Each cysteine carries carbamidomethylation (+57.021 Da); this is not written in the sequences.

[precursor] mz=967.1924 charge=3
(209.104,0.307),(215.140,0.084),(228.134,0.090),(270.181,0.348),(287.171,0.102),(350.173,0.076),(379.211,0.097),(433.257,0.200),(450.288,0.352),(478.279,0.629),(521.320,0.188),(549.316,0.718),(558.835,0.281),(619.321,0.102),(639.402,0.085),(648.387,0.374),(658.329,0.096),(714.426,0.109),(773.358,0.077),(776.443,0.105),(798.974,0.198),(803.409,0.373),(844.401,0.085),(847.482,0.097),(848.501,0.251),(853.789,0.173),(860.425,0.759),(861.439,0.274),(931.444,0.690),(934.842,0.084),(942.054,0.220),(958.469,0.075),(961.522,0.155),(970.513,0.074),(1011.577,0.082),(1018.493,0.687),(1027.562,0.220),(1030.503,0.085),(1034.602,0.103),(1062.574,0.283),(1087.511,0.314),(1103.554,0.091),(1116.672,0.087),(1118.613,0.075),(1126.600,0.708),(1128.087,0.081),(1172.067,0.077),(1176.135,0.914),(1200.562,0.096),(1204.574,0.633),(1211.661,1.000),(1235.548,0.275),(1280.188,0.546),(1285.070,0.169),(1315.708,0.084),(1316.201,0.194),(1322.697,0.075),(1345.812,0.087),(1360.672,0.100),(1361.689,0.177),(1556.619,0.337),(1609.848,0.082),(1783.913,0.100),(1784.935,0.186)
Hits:
1. VGLAHAVQALRPGGVLGVWSAGPSPAFER [secure, 99%]
Modifications: none
Molecular formula: C132H207N39O35
Calculated mass: 2898.5617 Da
Precursor error: -2.2 ppm
Bonds covered: 16 of 28
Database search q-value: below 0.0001
Protein: Spermidine synthase (MXAN_5093, Q1D276)
Residues: 162-190
Residues whose order the peaks leave open: V1-L3, P12-L16, S20-A21, P23-S24, P25-R29
Identified fragments: 209.104 int. AH | 228.134 int. VQ | 270.181 b3+ | 379.211 int. GLAH | 478.279 b5+ | 521.320 a6+ | 549.316 b6+ | 558.835 b11++ | 619.321 y5+ | 648.387 b7+ | 776.443 b8+ | 798.974 b17++ | 803.409 y7+ | 847.482 b9+ | 848.501 b18++ | 860.425 y8+ | 961.522 parent-NH3+++ | 970.513 y19++ | 1011.577 b21-H2O++ | 1018.493 y10+ | 1062.574 y21++ | 1116.672 b11+ | 1126.600 y22++ | 1176.135 y23++ | 1204.574 y11+ | 1211.661 y24++ | 1280.188 y25++ | 1315.708 y26++ | 1316.201 y26++ isotope | 1360.672 y13+ | 1783.913 y18+

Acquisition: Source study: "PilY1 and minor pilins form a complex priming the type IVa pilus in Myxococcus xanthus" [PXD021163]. The origin of the sample is Myxococcus xanthus DK 1622. Digest: trypsin. The instrument was Q Exactive.